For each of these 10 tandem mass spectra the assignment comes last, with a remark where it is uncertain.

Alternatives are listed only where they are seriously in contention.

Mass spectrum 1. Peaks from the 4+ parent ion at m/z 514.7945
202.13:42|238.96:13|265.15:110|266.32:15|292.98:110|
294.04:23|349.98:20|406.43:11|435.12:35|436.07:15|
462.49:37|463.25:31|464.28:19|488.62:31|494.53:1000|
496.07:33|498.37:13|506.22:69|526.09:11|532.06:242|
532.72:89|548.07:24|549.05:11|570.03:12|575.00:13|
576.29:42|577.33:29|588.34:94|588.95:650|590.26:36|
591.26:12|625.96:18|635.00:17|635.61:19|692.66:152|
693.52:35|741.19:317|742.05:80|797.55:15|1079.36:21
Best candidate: YEGLLPPAHPSLLTAHLAR
P(correct): 90%
Theoretical neutral mass: 2055.1265 Da; Error: +10.9 ppm; Bonds covered: 6 of 18; Protein match: HMG-Y-related protein A (Os09g0402100, A0A0P0XMB0); Species: Oryza sativa; Stretches of unproven order: Y1-E2, P7-A15, H16-R19
What each peak is:
265.15 → a2
292.98 → b2
349.98 → b3
435.12 → a4
494.53 → y14(3+)
496.07 → y4
532.06 → y15(3+)
576.29 → b5
588.95 → y17(3+)
692.66 → y13(2+)
741.19 → y14(2+)

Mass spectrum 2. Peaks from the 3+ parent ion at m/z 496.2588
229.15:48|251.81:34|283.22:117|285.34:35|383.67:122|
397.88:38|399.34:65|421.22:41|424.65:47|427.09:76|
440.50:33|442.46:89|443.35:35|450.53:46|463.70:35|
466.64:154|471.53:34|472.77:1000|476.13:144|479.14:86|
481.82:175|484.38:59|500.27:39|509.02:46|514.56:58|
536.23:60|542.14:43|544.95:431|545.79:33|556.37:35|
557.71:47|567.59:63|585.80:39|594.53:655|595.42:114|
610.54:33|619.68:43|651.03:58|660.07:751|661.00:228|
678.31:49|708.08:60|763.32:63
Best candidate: APMVFFHTNPLGR
P(correct): 95%
Theoretical neutral mass: 1485.7551 Da; Error: -0.3 ppm; Bonds covered: 7 of 12; Stretches of unproven order: H7-T8, P10-R13
What each peak is:
397.88 → y7(2+)
399.34 → b4
442.46 → y4
443.35 → y4 iso1
466.64 → b8(2+) or y12-H2O(3+)
472.77 → y12(3+)
544.95 → y9(2+)
556.37 → y5
594.53 → y10(2+)
660.07 → y11(2+)

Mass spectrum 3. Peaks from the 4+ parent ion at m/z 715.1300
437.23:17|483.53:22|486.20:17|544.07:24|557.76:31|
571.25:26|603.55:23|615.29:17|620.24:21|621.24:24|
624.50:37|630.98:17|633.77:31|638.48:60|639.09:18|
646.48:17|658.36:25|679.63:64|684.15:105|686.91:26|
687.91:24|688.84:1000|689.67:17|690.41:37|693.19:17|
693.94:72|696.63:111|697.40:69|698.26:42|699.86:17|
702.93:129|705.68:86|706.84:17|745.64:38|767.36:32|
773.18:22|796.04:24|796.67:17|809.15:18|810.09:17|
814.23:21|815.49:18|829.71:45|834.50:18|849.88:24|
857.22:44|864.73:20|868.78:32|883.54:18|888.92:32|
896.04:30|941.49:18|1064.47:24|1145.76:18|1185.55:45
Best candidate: no peptide assigned

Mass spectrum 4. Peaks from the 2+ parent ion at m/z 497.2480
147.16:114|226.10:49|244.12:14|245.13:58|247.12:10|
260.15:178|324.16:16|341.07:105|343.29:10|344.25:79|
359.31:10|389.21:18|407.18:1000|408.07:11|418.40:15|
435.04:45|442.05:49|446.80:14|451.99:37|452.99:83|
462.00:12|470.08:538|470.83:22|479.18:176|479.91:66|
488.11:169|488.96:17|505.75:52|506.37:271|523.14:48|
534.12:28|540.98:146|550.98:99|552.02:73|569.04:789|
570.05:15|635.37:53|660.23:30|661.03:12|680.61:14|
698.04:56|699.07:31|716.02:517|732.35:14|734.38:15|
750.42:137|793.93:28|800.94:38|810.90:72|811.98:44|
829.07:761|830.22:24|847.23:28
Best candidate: ENDEVFIK
P(correct): 95%
Theoretical neutral mass: 992.4815 Da; Error: -0.0 ppm; Bonds covered: 6 of 7; Stretches of unproven order: E1-N2
What each peak is:
147.16 → y1
226.10 → b2-H2O
260.15 → y2
341.07 → b3-H2O
407.18 → y3
408.07 → y3 iso1
470.08 → b4-H2O
488.11 → b4
488.96 → b4 iso1
506.37 → y4
635.37 → y5
750.42 → y6
847.23 → b7

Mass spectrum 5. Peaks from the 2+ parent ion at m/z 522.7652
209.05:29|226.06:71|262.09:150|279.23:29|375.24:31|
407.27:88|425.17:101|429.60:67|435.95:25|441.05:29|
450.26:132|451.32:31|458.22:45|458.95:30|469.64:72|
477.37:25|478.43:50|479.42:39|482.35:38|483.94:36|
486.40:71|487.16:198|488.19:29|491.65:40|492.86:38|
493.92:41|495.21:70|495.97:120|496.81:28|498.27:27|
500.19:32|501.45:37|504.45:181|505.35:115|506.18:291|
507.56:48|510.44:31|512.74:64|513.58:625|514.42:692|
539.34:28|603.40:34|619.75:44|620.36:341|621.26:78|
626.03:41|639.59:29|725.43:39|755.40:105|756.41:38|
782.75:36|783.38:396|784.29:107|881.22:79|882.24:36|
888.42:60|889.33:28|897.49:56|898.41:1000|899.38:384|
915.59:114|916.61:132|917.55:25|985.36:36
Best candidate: RYSVNYDK
P(correct): 95%
Theoretical neutral mass: 1043.5036 Da; Error: +11.7 ppm; Bonds covered: 7 of 7; Stretches of unproven order: none
What each peak is:
262.09 → y2
407.27 → b3
425.17 → y3
506.18 → b4
513.58 → prec-H2O(2+)
539.34 → y4
620.36 → b5
725.43 → y6
755.40 → a6
783.38 → b6
784.29 → b6 iso1
888.42 → y7
889.33 → y7 iso1
898.41 → b7
899.38 → b7 iso1

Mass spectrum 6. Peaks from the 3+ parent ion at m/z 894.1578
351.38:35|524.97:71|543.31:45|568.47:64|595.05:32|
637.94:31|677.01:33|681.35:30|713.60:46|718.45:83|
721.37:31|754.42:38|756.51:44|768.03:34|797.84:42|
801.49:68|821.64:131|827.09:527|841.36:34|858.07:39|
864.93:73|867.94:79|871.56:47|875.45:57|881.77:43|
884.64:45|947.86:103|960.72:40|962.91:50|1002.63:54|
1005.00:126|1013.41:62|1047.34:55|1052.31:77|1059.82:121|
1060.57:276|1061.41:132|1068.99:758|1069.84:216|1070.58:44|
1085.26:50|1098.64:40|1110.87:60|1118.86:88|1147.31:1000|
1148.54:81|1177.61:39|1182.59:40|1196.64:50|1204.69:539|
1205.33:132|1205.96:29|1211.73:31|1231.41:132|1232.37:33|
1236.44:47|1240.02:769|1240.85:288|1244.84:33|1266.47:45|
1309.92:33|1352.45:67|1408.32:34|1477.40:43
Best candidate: none found

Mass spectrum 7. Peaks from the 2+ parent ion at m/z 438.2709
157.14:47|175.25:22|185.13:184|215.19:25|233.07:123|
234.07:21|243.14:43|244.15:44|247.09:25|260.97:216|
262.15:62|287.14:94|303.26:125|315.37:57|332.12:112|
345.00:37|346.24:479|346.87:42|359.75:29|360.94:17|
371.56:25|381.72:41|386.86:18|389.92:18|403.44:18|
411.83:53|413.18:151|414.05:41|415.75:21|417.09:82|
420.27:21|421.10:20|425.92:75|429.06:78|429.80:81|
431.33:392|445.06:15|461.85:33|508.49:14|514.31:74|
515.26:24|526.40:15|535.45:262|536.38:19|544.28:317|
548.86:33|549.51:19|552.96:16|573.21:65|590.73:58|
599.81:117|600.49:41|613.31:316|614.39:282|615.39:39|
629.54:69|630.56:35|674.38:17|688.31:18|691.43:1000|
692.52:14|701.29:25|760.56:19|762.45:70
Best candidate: LAFIQQR
P(correct): 90%
Theoretical neutral mass: 874.5025 Da; Error: +28.2 ppm; Bonds covered: 6 of 6; Stretches of unproven order: none
What each peak is:
175.25 → y1
185.13 → b2
303.26 → y2
332.12 → b3
346.24 → y5(2+)
413.18 → y3-H2O
414.05 → y3-H2O iso1
431.33 → y3
544.28 → y4
573.21 → b5
691.43 → y5
692.52 → y5 iso1
701.29 → b6
762.45 → y6

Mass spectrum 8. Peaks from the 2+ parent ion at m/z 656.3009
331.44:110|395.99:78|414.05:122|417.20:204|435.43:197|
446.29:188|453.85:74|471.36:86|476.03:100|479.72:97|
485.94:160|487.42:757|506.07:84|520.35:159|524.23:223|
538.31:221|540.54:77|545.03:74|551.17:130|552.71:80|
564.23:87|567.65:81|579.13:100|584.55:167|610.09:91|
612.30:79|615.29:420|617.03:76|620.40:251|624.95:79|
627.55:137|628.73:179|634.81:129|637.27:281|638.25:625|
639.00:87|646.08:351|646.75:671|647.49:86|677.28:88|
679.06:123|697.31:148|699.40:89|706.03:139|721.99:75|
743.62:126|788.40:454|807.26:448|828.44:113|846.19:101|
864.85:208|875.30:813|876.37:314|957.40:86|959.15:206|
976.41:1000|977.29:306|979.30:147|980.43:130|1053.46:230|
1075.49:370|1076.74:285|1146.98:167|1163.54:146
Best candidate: EEFYQQPGWK
P(correct): 85%
Competing matches: none of these (prob. 15%)
Theoretical neutral mass: 1310.5932 Da; Error: -4.5 ppm; Bonds covered: 5 of 9; Stretches of unproven order: Y4-Q5, P7-G8, W9-K10
What each peak is:
453.85 → y7(2+)
487.42 → y4
551.17 → b4-H2O
615.29 → y5
647.49 → prec-H2O(2+)
697.31 → b5
807.26 → b6-H2O
979.30 → b8
1053.46 → y8

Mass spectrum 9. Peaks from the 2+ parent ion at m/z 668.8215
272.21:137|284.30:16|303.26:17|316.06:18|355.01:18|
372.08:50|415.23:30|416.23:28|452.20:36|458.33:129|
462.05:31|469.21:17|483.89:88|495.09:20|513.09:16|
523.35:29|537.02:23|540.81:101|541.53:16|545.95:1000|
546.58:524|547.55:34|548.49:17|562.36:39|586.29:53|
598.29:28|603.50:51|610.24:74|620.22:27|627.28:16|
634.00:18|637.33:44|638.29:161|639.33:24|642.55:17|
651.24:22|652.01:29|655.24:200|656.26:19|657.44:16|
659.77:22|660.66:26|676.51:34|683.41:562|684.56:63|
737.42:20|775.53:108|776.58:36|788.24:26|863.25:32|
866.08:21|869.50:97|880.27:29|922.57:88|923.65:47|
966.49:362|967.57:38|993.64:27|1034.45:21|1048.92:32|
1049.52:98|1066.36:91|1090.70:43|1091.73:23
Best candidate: unassigned

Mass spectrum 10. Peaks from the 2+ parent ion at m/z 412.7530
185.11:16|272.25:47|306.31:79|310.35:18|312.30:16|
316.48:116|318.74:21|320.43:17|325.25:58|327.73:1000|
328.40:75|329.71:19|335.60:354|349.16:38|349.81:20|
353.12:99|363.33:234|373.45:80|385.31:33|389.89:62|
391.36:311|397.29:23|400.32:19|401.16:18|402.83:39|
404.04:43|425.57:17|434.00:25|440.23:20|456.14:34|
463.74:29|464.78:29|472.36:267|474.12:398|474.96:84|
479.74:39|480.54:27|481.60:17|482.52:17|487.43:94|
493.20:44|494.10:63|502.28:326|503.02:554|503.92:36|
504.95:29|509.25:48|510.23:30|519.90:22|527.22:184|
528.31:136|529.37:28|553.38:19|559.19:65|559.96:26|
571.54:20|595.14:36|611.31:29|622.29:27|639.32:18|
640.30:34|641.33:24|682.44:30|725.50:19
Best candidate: ALIAPSPR
P(correct): 35%
Competing matches: none of these (prob. 65%)
What each peak is:
272.25 → y2
509.25 → y5-H2O
527.22 → y5
640.30 → y6

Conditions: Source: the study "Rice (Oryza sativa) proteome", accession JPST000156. Derived from Oryza sativa. The sample was digested using trypsin. Note that the instrument was LTQ Orbitrap. The fragment scans are low resolution (about ±0.5 m/z).